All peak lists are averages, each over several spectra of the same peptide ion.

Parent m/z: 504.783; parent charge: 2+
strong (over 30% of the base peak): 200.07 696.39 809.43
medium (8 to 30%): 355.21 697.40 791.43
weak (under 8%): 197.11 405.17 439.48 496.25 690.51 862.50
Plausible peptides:
* AQINNIAHK | almost certain, 99%
PTMs: none; Elemental formula: C43H73N15O13; Protein: UPF0162 protein YchA (ychA, P0AGM5); Protein positions: 256-264; Species: Escherichia coli; Residues whose order the peaks leave open: A1-Q2, N4-I6, A7-H8
Peaks accounted for:
355.21 → y3
696.39 → y6
809.43 → y7
405.17 → y7^2
200.07 → b2
862.50 → b8
791.43 → y7-18
697.40 → y6 isotope

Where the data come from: This one is from Escherichia coli. Precursors were fragmented using HCD. Fragments were measured at unit resolution, so match them within 0.5 m/z.